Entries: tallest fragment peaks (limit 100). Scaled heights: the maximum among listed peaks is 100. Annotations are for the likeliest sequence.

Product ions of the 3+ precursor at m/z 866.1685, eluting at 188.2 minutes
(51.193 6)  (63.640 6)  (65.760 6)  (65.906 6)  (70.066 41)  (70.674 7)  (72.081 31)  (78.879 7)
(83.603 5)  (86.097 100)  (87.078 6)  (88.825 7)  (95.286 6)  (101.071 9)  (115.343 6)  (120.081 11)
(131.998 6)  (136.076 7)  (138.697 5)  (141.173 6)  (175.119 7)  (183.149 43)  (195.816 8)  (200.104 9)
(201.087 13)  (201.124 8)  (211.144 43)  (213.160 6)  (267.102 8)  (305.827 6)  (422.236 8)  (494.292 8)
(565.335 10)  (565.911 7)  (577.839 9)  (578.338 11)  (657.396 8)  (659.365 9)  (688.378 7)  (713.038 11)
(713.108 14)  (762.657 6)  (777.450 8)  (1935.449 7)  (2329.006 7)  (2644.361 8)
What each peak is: [(70.066, "imm. P"), (72.081, "imm. V"), (86.097, "imm. L/I"), (136.076, "imm. Y"), (175.119, "y1"), (183.149, "a2"), (201.087, "internal AE"), (201.124, "internal LS"), (211.144, "b2"), (213.160, "internal VL"), (422.236, "b4"), (577.839, "y10++"), (578.338, "y10++ isotope"), (659.365, "y5"), (777.450, "b7")]
Candidate: LPPNLELPLAALAEPLSVVLHAYR
Estimated probability: 90%
Molecular formula: C122H198N30O32
Monoisotopic mass: 2595.4788 Da
Share of listed intensity explained: 60%
Stretches of unproven order: L1-P2, P3-N4, L5-L7, P8-E14, P15-V19, L20-Y23

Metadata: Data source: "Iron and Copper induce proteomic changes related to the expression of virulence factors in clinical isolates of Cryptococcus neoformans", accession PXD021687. Biological source: Cryptococcus neoformans VNI. Sample conditions: strain: clinical isolate 2807 (VNI); material: cytoplasmic protein extract of yeast cells; medium: minimal medium. The proteins were cleaved with trypsin. Acquisition was done on Q Exactive HF.